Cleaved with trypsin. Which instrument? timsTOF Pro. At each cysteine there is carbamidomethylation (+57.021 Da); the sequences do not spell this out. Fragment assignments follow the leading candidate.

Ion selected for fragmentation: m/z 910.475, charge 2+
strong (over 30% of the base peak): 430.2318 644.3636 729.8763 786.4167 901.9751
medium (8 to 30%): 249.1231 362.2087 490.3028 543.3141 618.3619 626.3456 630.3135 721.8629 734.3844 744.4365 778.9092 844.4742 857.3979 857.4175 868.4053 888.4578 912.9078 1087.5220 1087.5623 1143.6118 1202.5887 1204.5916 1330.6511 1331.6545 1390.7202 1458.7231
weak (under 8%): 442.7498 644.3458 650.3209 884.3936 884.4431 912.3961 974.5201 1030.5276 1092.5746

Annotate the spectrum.
249.1231 (b2), 362.2087 (b3), 430.2318 (y4), 490.3028 (b4), 543.3141 (y5), 618.3619 (b5), 626.3456 (y6-H2O), 630.3135 (b11-H2O^2), 644.3636 (y6), 729.8763 (y13^2), 786.4167 (y14^2), 844.4742 (y8), 1087.5623 (y10), 1202.5887 (y11), 1330.6511 (y12), 1331.6545 (y12 iso1), 1390.7202 (b12)

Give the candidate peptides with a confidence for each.
TFIKQDNETVTIGPEK (near certain)

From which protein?
Major vault protein (EDS130_LOCUS38763, A0A815NM19, Adineta ricciae), residues 44 to 59; number of other genes with the same peptide: 6.

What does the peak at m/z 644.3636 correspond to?
m/z 644.3636 corresponds to y6, i.e. the last 6 residues (TIGPEK), charge 1+.

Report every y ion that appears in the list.
y4, y5, y6, y8, y10, y11, y12, y13 and y14.